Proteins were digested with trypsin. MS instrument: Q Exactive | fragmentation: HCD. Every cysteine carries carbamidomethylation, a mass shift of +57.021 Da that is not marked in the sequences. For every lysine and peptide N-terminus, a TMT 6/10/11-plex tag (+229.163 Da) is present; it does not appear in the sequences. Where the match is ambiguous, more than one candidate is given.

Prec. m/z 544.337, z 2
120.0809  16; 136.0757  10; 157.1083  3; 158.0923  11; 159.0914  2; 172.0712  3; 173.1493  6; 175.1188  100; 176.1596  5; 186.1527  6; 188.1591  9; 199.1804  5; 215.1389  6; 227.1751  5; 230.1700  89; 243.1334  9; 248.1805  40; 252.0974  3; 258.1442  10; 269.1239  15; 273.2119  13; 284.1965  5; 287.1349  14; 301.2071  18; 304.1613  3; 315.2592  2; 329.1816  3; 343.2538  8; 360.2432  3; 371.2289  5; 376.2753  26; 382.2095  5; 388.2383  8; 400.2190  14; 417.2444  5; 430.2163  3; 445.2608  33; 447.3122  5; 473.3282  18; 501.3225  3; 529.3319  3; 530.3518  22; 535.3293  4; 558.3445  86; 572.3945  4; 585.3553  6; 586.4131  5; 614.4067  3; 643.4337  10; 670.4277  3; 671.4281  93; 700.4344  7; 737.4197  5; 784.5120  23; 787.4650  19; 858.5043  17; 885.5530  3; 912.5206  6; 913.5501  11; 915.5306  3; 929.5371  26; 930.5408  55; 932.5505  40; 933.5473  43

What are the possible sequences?
ASGLLLER (prob. 99%)

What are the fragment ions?
157.11 y1-H2O, 158.09 y1-NH3, 175.12 y1, 199.18 internal LL-CO, 215.14 internal LE-CO, 227.18 internal LL, 230.17 tag ion, 243.13 internal LE, 258.14 internal SGL, 273.21 a1, 284.20 internal GLL, 287.13 y2-NH3, 301.21 b1, 304.16 y2, 360.24 a2, 371.23 internal SGLL, 388.24 b2, 400.22 y3-NH3, 417.24 y3, 445.26 b3, 530.35 a4, 535.33 p-H2O 2+, 558.34 b4, 643.43 a5, 671.43 b5, 700.43 y6, 784.51 b6, 787.47 y7, 913.55 b7

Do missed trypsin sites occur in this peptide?
The peptide contains none.

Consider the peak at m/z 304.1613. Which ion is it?
The ion observed at m/z 304.1613 is y2. It represents the last 2 residues (ER), charge 1+.